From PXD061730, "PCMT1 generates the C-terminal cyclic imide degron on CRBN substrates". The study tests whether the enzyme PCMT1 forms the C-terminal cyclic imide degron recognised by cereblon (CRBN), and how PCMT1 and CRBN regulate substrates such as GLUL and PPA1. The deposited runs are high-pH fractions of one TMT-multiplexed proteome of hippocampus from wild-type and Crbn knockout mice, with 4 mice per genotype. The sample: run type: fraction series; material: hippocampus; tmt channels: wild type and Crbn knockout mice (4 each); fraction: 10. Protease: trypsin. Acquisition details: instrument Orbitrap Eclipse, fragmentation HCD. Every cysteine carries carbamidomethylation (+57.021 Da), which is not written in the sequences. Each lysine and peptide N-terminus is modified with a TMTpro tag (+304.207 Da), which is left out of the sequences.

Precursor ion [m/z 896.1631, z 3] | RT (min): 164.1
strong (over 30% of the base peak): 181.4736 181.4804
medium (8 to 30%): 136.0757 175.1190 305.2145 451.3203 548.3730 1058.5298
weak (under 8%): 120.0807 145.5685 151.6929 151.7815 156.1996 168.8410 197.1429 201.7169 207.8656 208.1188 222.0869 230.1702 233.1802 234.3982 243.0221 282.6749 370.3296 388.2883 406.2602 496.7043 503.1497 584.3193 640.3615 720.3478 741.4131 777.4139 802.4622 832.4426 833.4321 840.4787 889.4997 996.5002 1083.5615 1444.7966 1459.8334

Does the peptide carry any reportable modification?
Negative.

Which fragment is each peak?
[(175.1190, "y1 +R"), (584.3193, "y4 +YVF"), (1058.5298, "y8"), (802.4622, "y10²⁺ +LK"), (406.2602, "b1 +T"), (640.3615, "b3 +SF"), (741.4131, "b4 +T"), (840.4787, "b5 +V"), (1083.5615, "b7 +QD"), (120.0807, "imm F"), (136.0757, "imm Y"), (305.2145, "whole tag")]

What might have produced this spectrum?
TSFTVQDLKPFTEYVFR
Probability correct: 99%

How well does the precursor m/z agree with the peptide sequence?
The error is +0.4 ppm, given a calculated m/z of 896.1627.

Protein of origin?
Interleukin-6 receptor subunit beta (Il6st, Q00560, Mus musculus), residues 280 to 296.